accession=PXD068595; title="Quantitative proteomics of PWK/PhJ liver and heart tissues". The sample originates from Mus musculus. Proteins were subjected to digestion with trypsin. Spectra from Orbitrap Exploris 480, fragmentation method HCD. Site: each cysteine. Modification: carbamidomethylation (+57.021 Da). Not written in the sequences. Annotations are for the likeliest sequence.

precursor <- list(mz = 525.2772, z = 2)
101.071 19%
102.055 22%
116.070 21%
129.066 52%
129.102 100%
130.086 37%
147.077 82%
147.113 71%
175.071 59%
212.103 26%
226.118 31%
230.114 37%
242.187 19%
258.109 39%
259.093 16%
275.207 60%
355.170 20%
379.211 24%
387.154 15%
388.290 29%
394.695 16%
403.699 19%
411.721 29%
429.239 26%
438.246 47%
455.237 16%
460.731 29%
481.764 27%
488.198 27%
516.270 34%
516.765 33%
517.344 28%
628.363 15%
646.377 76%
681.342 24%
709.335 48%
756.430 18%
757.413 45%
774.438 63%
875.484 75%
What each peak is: 147.113 = y(1), 275.207 = y(2), 388.290 = y(3), 646.377 = y(5), 774.438 = y(6), 875.484 = y(7), 438.246 = y(7)++, 481.764 = y(8)++, 175.071 = b(2), 129.102 = y(1)-H2O, 130.086 = y(1)-NH3, 628.363 = y(5)-H2O, 756.430 = y(6)-H2O, 757.413 = y(6)-NH3, 379.211 = y(6)-NH3++, 429.239 = y(7)-H2O++, 258.109 = b(3)-H2O, 387.154 = b(4)-NH3, 147.077 = a(2), 516.270 = p-H2O++, 516.765 = p-NH3++, 212.103 = int(TQ-H2O), 230.114 = int(TQ), 242.187 = int(IK), 259.093 = int(EE), 488.198 = int(TQEE), 101.071 = imm Q, 102.055 = imm E
Best match: SSTQEEIKK, confident, 99%
Formula: C43H76N12O18
Theoretical neutral mass: 1048.5401 Da
Error: -0.2 ppm
Cleavages seen: 7 of 8
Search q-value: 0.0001
Protein match: Cofilin-2 (Cfl2, P45591)
Protein's organism: Mus musculus
Observed mass: 1048.540 Da